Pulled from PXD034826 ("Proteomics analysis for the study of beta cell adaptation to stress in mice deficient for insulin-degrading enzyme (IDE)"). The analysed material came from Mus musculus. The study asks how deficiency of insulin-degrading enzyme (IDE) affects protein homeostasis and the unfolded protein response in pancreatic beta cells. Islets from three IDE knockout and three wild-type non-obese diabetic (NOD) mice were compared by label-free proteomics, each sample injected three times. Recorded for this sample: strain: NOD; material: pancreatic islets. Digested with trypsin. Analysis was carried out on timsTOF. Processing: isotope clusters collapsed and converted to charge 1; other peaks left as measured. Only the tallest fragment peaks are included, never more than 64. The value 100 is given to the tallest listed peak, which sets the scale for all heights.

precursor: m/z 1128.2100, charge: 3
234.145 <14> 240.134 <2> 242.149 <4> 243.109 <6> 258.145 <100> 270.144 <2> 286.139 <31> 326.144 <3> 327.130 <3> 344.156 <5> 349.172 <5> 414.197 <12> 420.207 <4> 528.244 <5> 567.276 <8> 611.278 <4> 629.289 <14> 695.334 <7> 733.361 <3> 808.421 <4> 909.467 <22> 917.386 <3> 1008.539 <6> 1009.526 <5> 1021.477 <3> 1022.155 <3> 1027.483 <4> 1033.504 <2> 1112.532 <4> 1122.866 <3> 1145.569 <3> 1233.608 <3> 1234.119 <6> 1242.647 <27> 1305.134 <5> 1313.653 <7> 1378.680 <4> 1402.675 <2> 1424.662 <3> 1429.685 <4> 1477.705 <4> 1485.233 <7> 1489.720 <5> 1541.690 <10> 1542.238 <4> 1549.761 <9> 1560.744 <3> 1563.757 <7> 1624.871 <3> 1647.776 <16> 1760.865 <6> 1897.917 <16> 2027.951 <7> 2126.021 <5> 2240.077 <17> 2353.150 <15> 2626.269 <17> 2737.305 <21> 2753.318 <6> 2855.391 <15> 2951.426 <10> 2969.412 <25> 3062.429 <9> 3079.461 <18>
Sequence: [Carbamidomethyl]-DIQNTQC[Carbamidomethyl]LLNVEHLSASC[Carbamidomethyl]PHVTLQFADSK, moderate, 70% or none of these, very low, 30%
Precursor neutral mass: 3381.608 Da
Labelled peaks: 234.145: y_2; 242.149: int. IQ; 243.109: int. QN; 258.145: a_2; 286.139: b_2; 326.144: int. QNT-H2O; 344.156: int. QNT; 349.172: y_3; 414.197: b_3; 420.207: y_4; 528.244: b_4; 567.276: y_5; 611.278: b_5-H2O; 629.289: b_5; 695.334: y_6; 808.421: y_7; 909.467: y_8; 917.386: b_7; 1008.539: y_9; 1242.647: y_11; 1305.134: y_23-NH3^2+; 1313.653: y_23^2+; 1402.675: y_12; 1489.720: y_13; 1560.744: y_14; 1647.776: y_15; 1760.865: y_16; 1897.917: y_17; 2126.021: y_19; 2240.077: y_20; 2353.150: y_21; 2626.269: y_23; 2737.305: y_24-NH3; 2855.391: y_25; 2951.426: y_26-H2O; 2969.412: y_26; 3079.461: y_27-H2O